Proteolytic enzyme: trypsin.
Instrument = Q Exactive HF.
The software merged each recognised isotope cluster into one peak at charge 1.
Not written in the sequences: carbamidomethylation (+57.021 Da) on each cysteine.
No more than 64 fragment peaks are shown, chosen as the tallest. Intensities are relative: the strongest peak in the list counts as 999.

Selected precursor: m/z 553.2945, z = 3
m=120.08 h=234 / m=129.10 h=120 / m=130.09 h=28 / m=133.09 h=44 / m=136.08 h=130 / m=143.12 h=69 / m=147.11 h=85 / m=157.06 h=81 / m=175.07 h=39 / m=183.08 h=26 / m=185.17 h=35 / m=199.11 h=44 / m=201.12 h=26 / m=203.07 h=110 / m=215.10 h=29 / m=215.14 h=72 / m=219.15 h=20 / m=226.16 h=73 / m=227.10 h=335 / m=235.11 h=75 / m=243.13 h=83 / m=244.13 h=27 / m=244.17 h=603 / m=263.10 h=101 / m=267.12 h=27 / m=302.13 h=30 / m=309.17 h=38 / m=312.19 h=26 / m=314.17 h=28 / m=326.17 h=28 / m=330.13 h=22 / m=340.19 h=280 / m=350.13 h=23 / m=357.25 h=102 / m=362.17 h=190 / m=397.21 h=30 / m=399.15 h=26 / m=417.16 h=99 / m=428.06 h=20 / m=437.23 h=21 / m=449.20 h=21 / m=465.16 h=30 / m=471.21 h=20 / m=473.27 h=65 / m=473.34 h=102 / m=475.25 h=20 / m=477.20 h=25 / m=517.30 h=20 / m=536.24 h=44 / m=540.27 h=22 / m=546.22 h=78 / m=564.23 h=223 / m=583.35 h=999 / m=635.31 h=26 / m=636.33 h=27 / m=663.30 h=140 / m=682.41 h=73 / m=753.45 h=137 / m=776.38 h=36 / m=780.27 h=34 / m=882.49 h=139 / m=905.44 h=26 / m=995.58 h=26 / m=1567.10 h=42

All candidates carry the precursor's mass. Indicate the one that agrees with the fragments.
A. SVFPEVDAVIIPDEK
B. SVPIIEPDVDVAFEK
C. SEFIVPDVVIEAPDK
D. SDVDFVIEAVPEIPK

Answer: D
Looking at matched b and y ions, we get 1 for A, 1 for B, 1 for C and 14 for D.

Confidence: 99%
Interpreted peaks: imm F at 120.08, y1-H2O at 129.10, y1-NH3 at 130.09, y1 at 147.11, a2 at 175.07, int. PE-CO at 199.11, b2 at 203.07, int. DV at 215.10, int. IE-CO at 215.14, y2-H2O at 226.16, int. PE at 227.10, int. DF-CO at 235.11, int. IE at 243.13, y2 at 244.17, int. DF at 263.10, b3 at 302.13, int. IEA at 314.17, int. VPE at 326.17, int. PEI at 340.19, y3 at 357.25, int. VDF at 362.17, int. EAVP at 397.21, b4-H2O at 399.15, b4 at 417.16, int. DFVI at 475.25, int. DVDF at 477.20, a5 at 536.24, b5-H2O at 546.22, b5 at 564.23, y5 at 583.35, a6 at 635.31, b6 at 663.30, y6 at 682.41, y7 at 753.45, b7 at 776.38, y8 at 882.49, y9 at 995.58